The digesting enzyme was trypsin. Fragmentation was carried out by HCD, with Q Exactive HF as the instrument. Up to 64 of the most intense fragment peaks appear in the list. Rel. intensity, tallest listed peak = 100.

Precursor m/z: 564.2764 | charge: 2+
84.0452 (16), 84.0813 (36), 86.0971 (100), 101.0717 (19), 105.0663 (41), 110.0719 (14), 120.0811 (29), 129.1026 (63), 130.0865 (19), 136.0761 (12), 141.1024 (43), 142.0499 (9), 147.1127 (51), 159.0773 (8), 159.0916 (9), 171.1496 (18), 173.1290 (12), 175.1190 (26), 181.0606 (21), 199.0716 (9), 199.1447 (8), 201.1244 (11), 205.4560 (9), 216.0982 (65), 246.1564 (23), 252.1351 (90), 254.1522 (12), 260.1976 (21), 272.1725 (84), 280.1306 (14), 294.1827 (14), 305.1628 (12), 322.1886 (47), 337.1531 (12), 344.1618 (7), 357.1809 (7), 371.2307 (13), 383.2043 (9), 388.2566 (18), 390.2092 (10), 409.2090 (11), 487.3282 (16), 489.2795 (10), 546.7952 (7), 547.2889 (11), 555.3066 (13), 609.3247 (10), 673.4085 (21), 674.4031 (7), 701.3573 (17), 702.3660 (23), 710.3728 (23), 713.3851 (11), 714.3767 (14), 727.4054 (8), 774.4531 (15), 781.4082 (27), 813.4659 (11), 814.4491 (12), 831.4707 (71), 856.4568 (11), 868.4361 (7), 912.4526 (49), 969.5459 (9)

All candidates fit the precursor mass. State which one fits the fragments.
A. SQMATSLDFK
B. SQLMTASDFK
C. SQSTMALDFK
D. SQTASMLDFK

Candidate A: SQMATSLDFK.

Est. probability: 0.99
Peak annotations: {"imm(Q-NH3)": 84.0452, "imm(K-NH3)": 84.0813, "imm(L/I)": 86.0971, "imm(Q)": 101.0717, "imm(F)": 120.0811, "y1-H2O": 129.1026, "y1-NH3": 130.0865, "y1": 147.1127, "b2-NH3": 199.0716, "b2": 216.0982, "y2": 294.1827, "y5++": 305.1628, "y3": 409.2090, "y5": 609.3247, "y6": 710.3728, "y7": 781.4082, "y8": 912.4526}